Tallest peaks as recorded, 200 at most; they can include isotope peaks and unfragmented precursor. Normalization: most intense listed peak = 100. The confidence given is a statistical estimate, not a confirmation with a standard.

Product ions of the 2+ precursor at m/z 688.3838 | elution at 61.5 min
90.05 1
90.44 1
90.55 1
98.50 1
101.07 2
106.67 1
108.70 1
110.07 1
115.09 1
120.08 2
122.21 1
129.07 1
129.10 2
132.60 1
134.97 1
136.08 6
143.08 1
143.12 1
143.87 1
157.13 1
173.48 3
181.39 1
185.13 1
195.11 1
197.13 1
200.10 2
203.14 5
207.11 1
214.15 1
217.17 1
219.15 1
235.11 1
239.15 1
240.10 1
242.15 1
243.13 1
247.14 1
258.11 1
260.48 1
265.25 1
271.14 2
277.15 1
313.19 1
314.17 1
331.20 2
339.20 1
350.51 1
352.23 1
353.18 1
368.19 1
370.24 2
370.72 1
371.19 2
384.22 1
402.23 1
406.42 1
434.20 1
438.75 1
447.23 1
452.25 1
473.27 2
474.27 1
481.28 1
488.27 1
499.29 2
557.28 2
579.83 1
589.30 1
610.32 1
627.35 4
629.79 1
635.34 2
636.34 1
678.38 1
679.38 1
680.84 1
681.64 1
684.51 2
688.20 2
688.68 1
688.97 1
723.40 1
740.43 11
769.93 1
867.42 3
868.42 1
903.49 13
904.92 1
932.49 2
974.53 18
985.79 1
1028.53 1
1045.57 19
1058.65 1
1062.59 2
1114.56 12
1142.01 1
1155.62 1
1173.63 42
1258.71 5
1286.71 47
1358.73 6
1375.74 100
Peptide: KQIEQLYAAQLA
Conf.: secure
PTMs: none | Elemental formula: C62H102N16O19 | Calculated monoisotopic mass: 1374.7507 Da | Mass error: +1.7 ppm | Intensity explained: 56% | Bond coverage: 9 of 11 | Source protein: Transcription factor SOX-6 (SOX6, P35712) | Residues the ladder does not order: K1-I3
Fragment matches: y_1 at 90.05, y_2 at 203.14, y_3 at 331.20, y_4 at 402.23, y_5 at 473.27, y_6 at 636.34, b_3 at 370.24, b_4 at 499.29, b_5 at 627.35, b_6 at 740.43, b_6 2+ at 370.72, b_7 at 903.49, b_7 2+ at 452.25, b_8 at 974.53, b_9 at 1045.57, b_10 at 1173.63, b_11 at 1286.71, y_2-H2O at 185.13, y_3-H2O at 313.19, y_3-NH3 at 314.17, y_4-H2O at 384.22, b_2-H2O at 239.15, b_3-H2O at 352.23, b_4-H2O at 481.28, b_5-NH3 at 610.32, b_6-NH3 at 723.40, b_9-NH3 at 1028.53, b_10-H2O at 1155.62, b_11-NH3 2+ at 635.34, a_11 at 1258.71, int AA-CO at 115.09, int AA at 143.08, int AQ at 200.10, int YA-CO at 207.11, int QI-CO at 214.15, int YA at 235.11, int EQ-H2O at 240.10, int QI at 242.15, int IE at 243.13, int EQ at 258.11, int AAQ at 271.14, int LY at 277.15, int QIE-H2O at 353.18, int QIE at 371.19, int YAAQ at 434.20, imm. Q at 101.07, imm. Y at 136.08, y_5 M+1 at 474.27

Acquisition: Biological source: Homo sapiens. Sample details: run type: fraction series; strain: SK-N-MC expressing HLA-A*02:01; material: cells; health: Ewing sarcoma; treatment: untreated; extract: HLA class I peptides (bb7.2 immunoprecipitation); fraction: 10. No digest: the peptides were measured without adding a protease. The peptides were measured on Orbitrap Fusion.